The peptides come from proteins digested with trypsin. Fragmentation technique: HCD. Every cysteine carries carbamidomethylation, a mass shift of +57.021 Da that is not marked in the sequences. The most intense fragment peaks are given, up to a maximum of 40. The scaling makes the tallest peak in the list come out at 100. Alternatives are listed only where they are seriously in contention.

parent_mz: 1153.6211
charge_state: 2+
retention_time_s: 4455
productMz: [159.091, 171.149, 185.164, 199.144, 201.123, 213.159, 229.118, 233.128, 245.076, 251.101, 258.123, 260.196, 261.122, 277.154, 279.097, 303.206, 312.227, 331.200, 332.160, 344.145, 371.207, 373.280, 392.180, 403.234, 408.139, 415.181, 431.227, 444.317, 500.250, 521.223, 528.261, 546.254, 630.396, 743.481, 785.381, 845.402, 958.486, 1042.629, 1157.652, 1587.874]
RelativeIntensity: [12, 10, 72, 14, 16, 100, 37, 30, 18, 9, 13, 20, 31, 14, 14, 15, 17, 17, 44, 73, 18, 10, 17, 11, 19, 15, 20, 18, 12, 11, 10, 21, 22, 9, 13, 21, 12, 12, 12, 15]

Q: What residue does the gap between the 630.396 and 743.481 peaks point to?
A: Observed 113.085, residue mass 113.084, matched to leucine or isoleucine (L/I).

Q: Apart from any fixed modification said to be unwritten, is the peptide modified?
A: The answer is no.

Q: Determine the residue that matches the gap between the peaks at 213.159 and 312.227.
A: Delta = 99.068; match: valine (V) (residue mass 99.068).

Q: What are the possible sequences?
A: LVVEDYPYAVDGLEIWAIIK
Chance of being right: 99%

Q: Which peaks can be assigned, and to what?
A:
  213.159 b2
  344.145 int VED
  185.164 a2
  332.160 int PYA
  630.396 y5
  546.254 int PYAVD
  260.196 y2
  431.227 int PYAV
  408.139 int EDY
  371.207 int IWA
  444.317 y4
  312.227 b3
  1587.874 y14
  415.181 int DGLE
  500.250 int EIWA
  1042.629 y9
  1157.652 y10
  159.091 immonium W
  373.280 y3
  743.481 y6